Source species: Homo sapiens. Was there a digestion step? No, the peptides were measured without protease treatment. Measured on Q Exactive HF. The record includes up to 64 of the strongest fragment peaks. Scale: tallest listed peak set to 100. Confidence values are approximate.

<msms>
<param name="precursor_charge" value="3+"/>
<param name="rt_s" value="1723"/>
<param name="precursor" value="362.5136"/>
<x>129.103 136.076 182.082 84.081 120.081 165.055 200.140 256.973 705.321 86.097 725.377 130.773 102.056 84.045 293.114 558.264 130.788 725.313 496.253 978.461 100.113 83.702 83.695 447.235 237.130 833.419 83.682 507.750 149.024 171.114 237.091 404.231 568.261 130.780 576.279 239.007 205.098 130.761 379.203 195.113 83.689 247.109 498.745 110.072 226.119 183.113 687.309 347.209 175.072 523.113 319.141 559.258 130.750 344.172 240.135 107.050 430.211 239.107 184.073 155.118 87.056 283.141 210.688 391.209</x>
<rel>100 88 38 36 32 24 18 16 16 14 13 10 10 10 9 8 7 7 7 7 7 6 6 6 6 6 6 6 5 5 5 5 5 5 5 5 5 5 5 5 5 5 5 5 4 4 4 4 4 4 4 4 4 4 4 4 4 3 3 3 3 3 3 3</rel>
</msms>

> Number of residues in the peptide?
Number of residues: 9.

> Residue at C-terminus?
Residue: tyrosine (Y).

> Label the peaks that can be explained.
84.045 [imm E-H2O] | 84.081 [imm K-NH3] | 87.056 [imm N] | 102.056 [imm E] | 120.081 [imm F] | 136.076 [imm Y] | 182.082 [y1] | 183.113 [b2-NH3] | 200.140 [b2] | 293.114 [y2-H2O] | 319.141 [FGN internal] | 347.209 [b3] | 379.203 [b7-H2O++] | 404.231 [b4] | 447.235 [KFGN internal] | 498.745 [y8-H2O++] | 507.750 [y8++] | 568.261 [y4]

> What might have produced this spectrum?
AKFGNKEEY
How sure: 99%

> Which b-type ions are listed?
b2, b3 and b4.